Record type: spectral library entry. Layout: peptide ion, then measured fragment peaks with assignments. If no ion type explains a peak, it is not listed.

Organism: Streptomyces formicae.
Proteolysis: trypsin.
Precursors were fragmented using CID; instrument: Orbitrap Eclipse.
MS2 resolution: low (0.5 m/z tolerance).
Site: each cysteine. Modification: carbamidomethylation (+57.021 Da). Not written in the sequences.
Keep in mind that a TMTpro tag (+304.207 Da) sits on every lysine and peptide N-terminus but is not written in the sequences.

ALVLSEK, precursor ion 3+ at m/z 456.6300
290.67   8 <y2^2+>
334.20   53 <y3^2+>
351.25   61 <b4^2+>
376.24   3 <b1>
381.71   13 <y4-H2O^2+>
385.75   39 <b5-H2O^2+>
390.73   19 <y4^2+>
394.78   49 <b5^2+>
451.28   100 <y1>
452.22   11 <y1 iso1>
489.37   6 <b2>
580.37   31 <y2>
581.41   5 <y2 iso1>
588.42   58 <b3>
589.33   11 <b3 iso1>
667.43   29 <y3>
668.38   5 <y3 iso1>
701.51   51 <b4>
702.47   13 <b4 iso1>
788.47   6 <b5>
Conf.: 99%

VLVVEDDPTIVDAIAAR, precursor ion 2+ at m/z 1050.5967
376.30   8 <a1>
404.26   31 <b1>
405.27   8 <b1 iso1>
501.33   24 <y5>
502.32   10 <y5 iso1>
517.41   30 <b2>
518.38   11 <b2 iso1>
588.48   7 <a3>
616.42   46 <b3 or y6>
715.46   25 <b4 or y7>
844.50   16 <b5>
845.58   10 <b5 iso1>
959.57   30 <b6>
1009.62   6 <y10-NH3>
1026.59   100 <y10>
1074.62   67 <b7>
1141.65   30 <y11>
1256.61   12 <y12>
1368.67   6 <y13-NH3>
1385.67   22 <y13>
1484.76   28 <y14>
1583.80   10 <y15>
1599.88   9 <b12>
1696.85   10 <y16>
Conf.: 99%

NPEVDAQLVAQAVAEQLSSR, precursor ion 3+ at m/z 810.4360
262.13   8 <y2>
349.15   17 <y3>
419.29   6 <b1>
462.28   17 <y4>
465.74   10 <b6^2+>
586.37   41 <b8^2+>
590.30   17 <y5>
635.82   39 <b9^2+>
671.37   24 <b10^2+>
719.37   36 <y6>
720.31   12 <y6 iso1>
744.47   8 <b4>
745.46   4 <b4 iso1>
770.92   100 <b12^2+>
790.36   31 <y7>
791.33   7 <y7 iso1>
820.43   31 <b13^2+>
855.93   34 <b14^2+>
889.46   24 <y8>
890.46   11 <y8 iso1>
920.47   13 <b15^2+>
930.36   6 <b6>
960.52   14 <y9>
984.52   6 <b16^2+>
1041.00   91 <b17^2+>
1058.47   14 <b7>
1075.59   6 <b18-H2O^2+>
1084.56   36 <b18^2+>
1088.55   9 <y10>
1119.07   5 <b19-H2O^2+>
1159.57   13 <y11>
1160.58   6 <y11 iso1>
1171.48   8 <b8>
1172.51   5 <b8 iso1>
1258.64   6 <y12>
1270.75   19 <b9>
1271.67   7 <b9 iso1>
1341.78   7 <b10>
Conf.: 99%